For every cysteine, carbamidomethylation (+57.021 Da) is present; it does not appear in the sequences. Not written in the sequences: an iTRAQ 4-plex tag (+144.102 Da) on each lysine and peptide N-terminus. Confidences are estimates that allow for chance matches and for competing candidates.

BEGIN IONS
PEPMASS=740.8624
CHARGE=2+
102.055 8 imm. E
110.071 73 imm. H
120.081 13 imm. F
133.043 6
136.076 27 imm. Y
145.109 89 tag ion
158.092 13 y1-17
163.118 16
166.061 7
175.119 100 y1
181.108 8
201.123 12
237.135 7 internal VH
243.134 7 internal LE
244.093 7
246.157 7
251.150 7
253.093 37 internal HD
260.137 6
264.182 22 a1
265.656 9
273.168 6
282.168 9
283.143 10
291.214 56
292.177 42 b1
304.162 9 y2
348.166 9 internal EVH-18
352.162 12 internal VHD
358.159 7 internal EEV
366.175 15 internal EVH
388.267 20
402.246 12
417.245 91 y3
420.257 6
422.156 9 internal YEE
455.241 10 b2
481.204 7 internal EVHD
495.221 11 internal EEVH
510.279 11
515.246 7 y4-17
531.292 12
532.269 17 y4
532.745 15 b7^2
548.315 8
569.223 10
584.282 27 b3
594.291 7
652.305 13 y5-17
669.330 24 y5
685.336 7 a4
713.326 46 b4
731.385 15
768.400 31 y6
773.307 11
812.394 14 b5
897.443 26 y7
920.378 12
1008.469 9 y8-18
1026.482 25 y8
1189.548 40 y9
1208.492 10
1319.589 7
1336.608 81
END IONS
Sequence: FYEEVHDLER
Est. probability: 0.99
Other contenders: -
Precursor error: -0.9 ppm
Matched intensity: 70%
Residues the ladder does not order: none

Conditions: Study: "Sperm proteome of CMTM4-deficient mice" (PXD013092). The sample is from Mus musculus. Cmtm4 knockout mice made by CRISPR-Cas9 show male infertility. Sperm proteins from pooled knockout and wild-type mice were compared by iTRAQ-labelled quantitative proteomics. Conditions of this sample: material: sperm; itraq mix: Cmtm4 knockout and wild type. Proteins were cut into peptides with trypsin. Spectrometer: Q Exactive.